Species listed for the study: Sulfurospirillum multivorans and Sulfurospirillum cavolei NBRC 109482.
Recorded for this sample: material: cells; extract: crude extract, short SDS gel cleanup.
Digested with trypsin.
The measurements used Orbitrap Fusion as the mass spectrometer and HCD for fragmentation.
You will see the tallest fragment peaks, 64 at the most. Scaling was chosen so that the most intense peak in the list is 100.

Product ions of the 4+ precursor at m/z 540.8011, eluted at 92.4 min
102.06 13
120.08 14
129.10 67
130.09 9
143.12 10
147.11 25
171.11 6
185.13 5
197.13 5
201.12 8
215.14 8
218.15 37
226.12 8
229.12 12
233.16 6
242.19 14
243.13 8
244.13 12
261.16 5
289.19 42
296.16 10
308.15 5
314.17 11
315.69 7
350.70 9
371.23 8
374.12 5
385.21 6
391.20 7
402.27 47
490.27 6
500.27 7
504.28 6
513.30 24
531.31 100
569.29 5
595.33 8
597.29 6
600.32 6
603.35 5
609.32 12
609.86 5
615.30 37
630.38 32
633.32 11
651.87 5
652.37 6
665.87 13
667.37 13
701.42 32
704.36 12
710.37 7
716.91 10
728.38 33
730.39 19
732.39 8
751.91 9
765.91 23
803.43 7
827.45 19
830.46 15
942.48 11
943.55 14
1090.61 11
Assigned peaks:
y1 +K: 147.11
y2 +A: 218.15
y3 +A: 289.19
y4 +L: 402.27
y5 +E: 531.31
y6 +V: 630.38
y6++: 315.69
y7 +A: 701.42
y8 +E: 830.46
y9 +L: 943.55
y10 +F: 1090.61
y11++ +K: 609.86
y12++ +D: 667.37
y13++ +V: 716.91
b2 +LK: 242.19
b3 +E: 371.23
b4 +E: 500.27
b5 +D: 615.30
b5++: 308.15
b6 +L: 728.38
b7 +V: 827.45
b8 +D: 942.48
b10++ +KF: 609.32
b11++ +L: 665.87
b12++ +E: 730.39
b13++ +A: 765.91
y1-H2O: 129.10
y1-NH3: 130.09
y2-NH3: 201.12
y5-H2O: 513.30
b5-H2O: 597.29
b6-H2O: 710.37
b10-H2O++: 600.32
internal AV-CO: 143.12
internal AV: 171.11
internal LA: 185.13
internal LE-CO: 215.14
internal DL: 229.12
internal FL-CO: 233.16
internal LE: 243.13
internal DK: 244.13
internal FL: 261.16
internal LEA-H2O: 296.16
internal LEA: 314.17
internal EED: 374.12
internal ELAA: 385.21
internal DKF: 391.20
internal VDKF: 490.27
internal DKFL: 504.28
immonium E: 102.06
immonium F: 120.08
Top hit: LKEEDLVDKFLEAVELAAK [confident, 99%]
Modified residues: none; Mass error: +1.3 ppm; Bond coverage: 17 of 18; Protein: 4-hydroxy-3-methylbut-2-en-1-yl diphosphate synthase (flavodoxin) (ispG, A0AA86AMP0); Measured neutral mass: 2159.175 Da